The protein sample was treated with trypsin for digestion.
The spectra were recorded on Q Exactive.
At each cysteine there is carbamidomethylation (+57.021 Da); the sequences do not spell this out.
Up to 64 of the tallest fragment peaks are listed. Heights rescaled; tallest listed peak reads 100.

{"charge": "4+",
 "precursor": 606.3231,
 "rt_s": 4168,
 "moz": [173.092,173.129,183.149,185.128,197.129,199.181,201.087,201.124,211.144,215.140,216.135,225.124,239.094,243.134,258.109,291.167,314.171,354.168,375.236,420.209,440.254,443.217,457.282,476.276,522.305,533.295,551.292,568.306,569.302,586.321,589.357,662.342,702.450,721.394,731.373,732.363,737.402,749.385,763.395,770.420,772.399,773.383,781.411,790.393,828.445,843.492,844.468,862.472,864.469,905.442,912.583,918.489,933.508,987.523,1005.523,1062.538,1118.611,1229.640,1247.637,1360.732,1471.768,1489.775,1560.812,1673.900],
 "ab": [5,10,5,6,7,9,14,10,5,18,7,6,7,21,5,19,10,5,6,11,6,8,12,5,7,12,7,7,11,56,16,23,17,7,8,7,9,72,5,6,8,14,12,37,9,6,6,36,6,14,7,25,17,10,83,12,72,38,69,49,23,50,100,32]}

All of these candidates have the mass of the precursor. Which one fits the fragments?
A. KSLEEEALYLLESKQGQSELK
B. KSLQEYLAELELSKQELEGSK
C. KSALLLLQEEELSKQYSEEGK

The answer is B.

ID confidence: confident
Annotated peaks:
| m/z | ion |
|---|---|
| 173.092 | int. AE-CO |
| 173.129 | int. SL-CO |
| 185.128 | int. LA |
| 201.087 | int. AE |
| 201.124 | int. SL |
| 215.140 | int. EL-CO |
| 216.135 | b2 |
| 225.124 | int. EL-H2O |
| 243.134 | int. EL |
| 258.109 | int. QE |
| 291.167 | y3 |
| 314.171 | int. LAE |
| 420.209 | y4 |
| 440.254 | b4-NH3 |
| 443.217 | int. AELE |
| 457.282 | b4 |
| 533.295 | y5 |
| 551.292 | y10-NH3++ |
| 568.306 | b5-H2O |
| 569.302 | b5-NH3 |
| 586.321 | b5 |
| 662.342 | y6 |
| 721.394 | a6 |
| 731.373 | b6-H2O |
| 732.363 | b6-NH3 |
| 749.385 | b6 |
| 790.393 | y7 |
| 828.445 | y15-H2O++ |
| 844.468 | b7-H2O |
| 862.472 | b7 |
| 918.489 | y8 |
| 933.508 | b8 |
| 987.523 | y9-H2O |
| 1005.523 | y9 |
| 1062.538 | b9 |
| 1118.611 | y10 |
| 1229.640 | y11-H2O |
| 1247.637 | y11 |
| 1360.732 | y12 |
| 1471.768 | y13-H2O |
| 1489.775 | y13 |
| 1560.812 | y14 |
| 1673.900 | y15 |